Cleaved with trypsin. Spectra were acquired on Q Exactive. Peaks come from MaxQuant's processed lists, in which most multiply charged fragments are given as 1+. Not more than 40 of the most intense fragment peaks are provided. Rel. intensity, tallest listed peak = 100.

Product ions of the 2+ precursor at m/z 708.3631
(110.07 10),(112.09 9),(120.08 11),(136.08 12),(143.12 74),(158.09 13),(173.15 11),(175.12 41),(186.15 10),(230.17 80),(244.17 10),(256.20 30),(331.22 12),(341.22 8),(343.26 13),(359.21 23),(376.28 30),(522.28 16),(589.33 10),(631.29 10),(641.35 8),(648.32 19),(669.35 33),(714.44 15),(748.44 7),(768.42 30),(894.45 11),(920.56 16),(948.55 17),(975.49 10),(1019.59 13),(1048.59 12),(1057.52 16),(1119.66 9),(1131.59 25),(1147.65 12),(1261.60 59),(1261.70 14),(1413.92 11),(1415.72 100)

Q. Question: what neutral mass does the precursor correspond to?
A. Taking the proton mass 1.00728 off the m/z and then multiplying by 2 gives 1414.712 Da.

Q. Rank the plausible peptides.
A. (+229.16)-EYFVPSMSAR (high)

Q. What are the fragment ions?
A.
* 112.09 = imm. R-NH3
* 120.08 = imm. F
* 136.08 = imm. Y
* 158.09 = y1-NH3+
* 175.12 = y1+
* 230.17 = tag ion
* 331.22 = a1+
* 359.21 = b1+
* 522.28 = b2+
* 631.29 = y6-NH3+
* 641.35 = a3+
* 648.32 = y6+
* 669.35 = b3+
* 768.42 = b4+
* 894.45 = y8+
* 1057.52 = y9+
* 1415.72 = prec+